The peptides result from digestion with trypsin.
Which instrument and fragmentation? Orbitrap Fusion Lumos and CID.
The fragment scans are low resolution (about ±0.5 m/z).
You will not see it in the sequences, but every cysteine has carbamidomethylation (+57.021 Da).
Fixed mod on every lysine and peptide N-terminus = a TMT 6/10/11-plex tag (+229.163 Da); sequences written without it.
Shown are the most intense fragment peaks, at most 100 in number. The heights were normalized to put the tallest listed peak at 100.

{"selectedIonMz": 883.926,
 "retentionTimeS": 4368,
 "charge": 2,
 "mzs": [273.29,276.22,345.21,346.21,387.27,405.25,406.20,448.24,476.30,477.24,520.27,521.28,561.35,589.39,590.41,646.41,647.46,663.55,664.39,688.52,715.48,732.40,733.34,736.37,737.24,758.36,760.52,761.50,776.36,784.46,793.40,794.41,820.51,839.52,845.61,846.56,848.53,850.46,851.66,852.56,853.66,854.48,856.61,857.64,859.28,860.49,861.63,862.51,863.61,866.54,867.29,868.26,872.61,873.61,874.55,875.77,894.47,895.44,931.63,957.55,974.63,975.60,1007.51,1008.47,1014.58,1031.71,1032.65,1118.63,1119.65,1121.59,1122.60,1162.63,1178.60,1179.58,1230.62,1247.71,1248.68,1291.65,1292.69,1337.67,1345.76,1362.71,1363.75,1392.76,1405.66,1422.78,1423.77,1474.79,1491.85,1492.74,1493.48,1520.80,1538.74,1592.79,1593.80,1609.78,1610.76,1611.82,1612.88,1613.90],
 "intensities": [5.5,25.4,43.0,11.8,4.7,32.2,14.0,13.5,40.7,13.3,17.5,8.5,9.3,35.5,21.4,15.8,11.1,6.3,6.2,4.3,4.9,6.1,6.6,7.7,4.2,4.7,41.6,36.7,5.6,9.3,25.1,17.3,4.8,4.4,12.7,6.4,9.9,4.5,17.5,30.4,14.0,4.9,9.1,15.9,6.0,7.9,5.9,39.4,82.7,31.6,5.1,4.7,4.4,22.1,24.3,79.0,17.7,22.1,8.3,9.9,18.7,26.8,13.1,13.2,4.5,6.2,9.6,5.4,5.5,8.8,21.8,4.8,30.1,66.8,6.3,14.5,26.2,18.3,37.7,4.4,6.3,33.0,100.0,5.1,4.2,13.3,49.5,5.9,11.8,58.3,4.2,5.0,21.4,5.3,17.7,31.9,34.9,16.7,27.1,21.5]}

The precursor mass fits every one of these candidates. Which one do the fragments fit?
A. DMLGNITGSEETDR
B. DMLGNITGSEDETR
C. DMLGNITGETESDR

B: DMLGNITGSEDETR. The matched b and y ions number 21 for A, 25 for B and 18 for C.

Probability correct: 99%
Peak assignments:
- 276.22: y_2
- 345.21: b_1
- 387.27: y_3-H2O
- 405.25: y_3
- 476.30: b_2
- 477.24: b_2 13C
- 520.27: y_4
- 561.35: a_3
- 589.39: b_3
- 646.41: b_4
- 732.40: a_5
- 736.37: y_6
- 737.24: y_6 13C
- 760.52: b_5
- 776.36: y_7-NH3
- 793.40: y_7
- 845.61: a_6
- 856.61: b_6-NH3
- 873.61: b_6
- 894.47: y_8
- 957.55: b_7-NH3
- 974.63: b_7
- 1007.51: y_9
- 1014.58: b_8-NH3
- 1031.71: b_8
- 1118.63: b_9
- 1121.59: y_10
- 1178.60: y_11
- 1230.62: b_10-NH3
- 1247.71: b_10
- 1291.65: y_12
- 1345.76: b_11-NH3
- 1362.71: b_11
- 1405.66: y_13-NH3
- 1422.78: y_13
- 1474.79: b_12-NH3
- 1491.85: b_12
- 1592.79: b_13